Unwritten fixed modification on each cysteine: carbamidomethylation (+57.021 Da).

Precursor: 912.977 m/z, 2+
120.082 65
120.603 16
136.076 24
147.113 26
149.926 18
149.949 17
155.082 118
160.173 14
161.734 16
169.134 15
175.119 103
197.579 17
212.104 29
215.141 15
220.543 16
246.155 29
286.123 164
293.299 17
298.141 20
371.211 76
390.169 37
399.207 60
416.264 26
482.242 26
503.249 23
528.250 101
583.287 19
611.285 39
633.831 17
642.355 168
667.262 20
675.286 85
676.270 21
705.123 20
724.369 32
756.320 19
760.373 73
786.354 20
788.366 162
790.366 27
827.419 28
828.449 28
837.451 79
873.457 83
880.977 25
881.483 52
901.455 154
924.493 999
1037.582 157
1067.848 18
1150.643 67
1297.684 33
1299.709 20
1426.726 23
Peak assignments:
mz,ion
155.082,b2
175.119,y1
246.155,y2
286.123,b3
298.141,int(PEA)
371.211,a4
390.169,int(LEM[Oxidation])
399.207,b4
416.264,y4
528.250,b5
611.285,b6-64
642.355,y6
675.286,b6
724.369,b7-64
760.373,a7
788.366,b7
827.419,y15-17^2
837.451,b8-64
873.457,a8
880.977,p-64^2
901.455,b8
924.493,y9
1037.582,y10
1297.684,y12
1426.726,y13
Leading candidate: PGMLEM[Oxidation]LLPGQPEAVAR 99%
PTMs: oxidation on M6; Share of listed intensity explained: 80%; From protein: Glutathione synthetase (GSS, P48637); Protein's organism: Homo sapiens; Measured neutral mass: 1823.939 Da; Order not fixed by the main ion series: P1-G2, P9-Q11, P12-E13, A14-V15

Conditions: Sample from Homo sapiens. Protease for the digest: trypsin. Fragmentation: HCD.